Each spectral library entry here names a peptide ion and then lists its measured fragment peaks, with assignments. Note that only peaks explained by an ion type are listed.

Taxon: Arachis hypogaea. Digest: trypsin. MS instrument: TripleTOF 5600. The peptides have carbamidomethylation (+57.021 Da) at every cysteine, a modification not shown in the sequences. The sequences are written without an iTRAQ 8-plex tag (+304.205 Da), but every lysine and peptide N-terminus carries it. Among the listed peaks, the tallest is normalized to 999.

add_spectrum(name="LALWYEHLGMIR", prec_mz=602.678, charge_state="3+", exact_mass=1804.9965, peaks=[
    (271.174,156,"y2-NH3"),
    (288.202,51,"y2"),
    (302.152,65,"int(LGM)"),
    (308.171,41,"int(HLG)"),
    (390.297,115,"a1"),
    (418.296,886,"b1"),
    (461.336,90,"a2"),
    (476.266,478,"y4"),
    (489.335,999,"b2"),
    (574.424,119,"a3"),
    (589.357,484,"y5"),
    (726.404,70,"y6"),
    (788.501,111,"b4"),
    (837.455,88,"y7-H2O"),
    (855.447,90,"y7"),
    (1018.507,52,"y8"),
    (1204.613,94,"y9")
])
Reliability: 99%

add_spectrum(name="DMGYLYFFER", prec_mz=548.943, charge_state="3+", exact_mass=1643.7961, peaks=[
    (158.090,64,"y1-NH3"),
    (287.131,120,"y2-NH3"),
    (305.213,91,"tag ion"),
    (420.241,999,"b1"),
    (434.205,73,"y3-NH3"),
    (451.222,164,"y3"),
    (523.279,58,"a2"),
    (551.284,146,"b2"),
    (580.308,45,"a3"),
    (581.279,58,"y4-NH3"),
    (590.299,42,"b3-H2O"),
    (598.287,110,"y4"),
    (608.306,669,"b3"),
    (743.372,275,"a4"),
    (761.366,541,"y5"),
    (771.361,178,"b4")
])
Reliability: 99%